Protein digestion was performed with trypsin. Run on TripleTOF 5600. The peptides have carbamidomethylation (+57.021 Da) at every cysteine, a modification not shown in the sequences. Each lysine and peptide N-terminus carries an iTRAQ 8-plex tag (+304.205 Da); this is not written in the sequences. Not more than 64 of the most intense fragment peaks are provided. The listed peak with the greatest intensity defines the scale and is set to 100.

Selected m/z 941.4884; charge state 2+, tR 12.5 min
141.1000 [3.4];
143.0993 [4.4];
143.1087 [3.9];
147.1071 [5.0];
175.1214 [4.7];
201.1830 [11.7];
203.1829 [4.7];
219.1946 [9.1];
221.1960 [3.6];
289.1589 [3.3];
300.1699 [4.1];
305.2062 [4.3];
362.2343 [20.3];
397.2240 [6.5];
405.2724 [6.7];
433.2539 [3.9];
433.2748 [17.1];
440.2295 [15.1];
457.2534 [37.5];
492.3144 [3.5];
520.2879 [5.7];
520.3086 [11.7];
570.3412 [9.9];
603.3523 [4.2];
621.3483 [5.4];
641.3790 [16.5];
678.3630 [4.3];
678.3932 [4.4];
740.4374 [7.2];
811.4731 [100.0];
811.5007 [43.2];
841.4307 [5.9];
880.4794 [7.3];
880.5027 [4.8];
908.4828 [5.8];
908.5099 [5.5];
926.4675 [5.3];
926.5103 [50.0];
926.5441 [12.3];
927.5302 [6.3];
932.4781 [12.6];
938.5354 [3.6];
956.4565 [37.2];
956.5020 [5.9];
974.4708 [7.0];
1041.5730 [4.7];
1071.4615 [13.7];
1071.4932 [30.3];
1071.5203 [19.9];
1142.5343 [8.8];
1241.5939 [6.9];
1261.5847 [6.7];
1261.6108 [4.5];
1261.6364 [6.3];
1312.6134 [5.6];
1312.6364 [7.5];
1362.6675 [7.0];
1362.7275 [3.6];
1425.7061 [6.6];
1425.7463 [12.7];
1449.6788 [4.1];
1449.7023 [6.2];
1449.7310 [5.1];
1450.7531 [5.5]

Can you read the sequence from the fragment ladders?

A neutral mass of 1880.962 Da follows from the precursor at m/z 941.4884 with charge 2+.

Here is the y series, read from the C-terminus and starting from water plus a proton (19.018):
y1 175.1214: +156.1036 = R
y? 289.1589: +114.0375 = possibly N, or G + G
y? 457.2534: +168.0945 = possibly A + P
y? 570.3412: +113.0878 = L/I
y? 641.3790: +71.0378 = A
y? 740.4374: +99.0584 = V
y? 811.4731: +71.0357 = A
y? 926.5103: +115.0372 = possibly D
y? 1261.6108: +335.1005 = a gap, left open
y? 1362.6675: +101.0567 = T
y? 1449.7023: +87.0348 = S
Beyond the last y ion, up to the whole peptide (MH+): 432.27 = possibly Q, or A + G, after taking off the terminal +304.21

The b-ion series, read from the N-terminus, with a start of 1.007 (one proton):
b1 362.2343: +361.2270 = G with the terminal +304.21
b2 433.2748: +71.0405 = A
b3 520.3086: +87.0338 = S
b4 621.3483: +101.0397 = T
b5 678.3630: +57.0147 = G
b6 841.4307: +163.0677 = Y
b7 956.4565: +115.0258 = D
b8 1071.4932: +115.0367 = possibly D
b9 1142.5343: +71.0411 = A
b10 1241.5939: +99.0596 = V
b11 1312.6364: +71.0425 = A
b12 1425.7061: +113.0697 = L/I

Sequence with mass gaps: GASTGYD(115.0367 Da)AVAL(168.0945 Da)(114.0375 Da)R. Read L as L or I.

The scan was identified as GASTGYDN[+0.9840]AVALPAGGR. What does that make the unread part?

115.0367 Da is N[+0.9840], whose residues add up to 115.027.
168.0945 Da is PA, whose residues add up to 168.090.
114.0375 Da is GG, whose residues add up to 114.043.
The whole peptide comes to 1880.954 Da, against 1880.962 measured.

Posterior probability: 0.99
Fragment annotation:
811.4731: y9
926.5103: y10
457.2534: y5
956.4565: b7
1071.4932: b8
362.2343: b1
433.2748: b2
641.3790: y7
440.2295: y5-NH3
932.4781: prec-H2O 2+
520.3086: b3
570.3412: y6
1142.5343: b9
1312.6364: b11
740.4374: y8
1362.6675: y14
1241.5939: b10
405.2724: a2
1425.7061: b12
1449.7023: y15
841.4307: b6
621.3483: b4
175.1214: y1
1261.6108: y13
678.3630: b5
603.3523: b4-H2O
492.3144: a3
289.1589: y3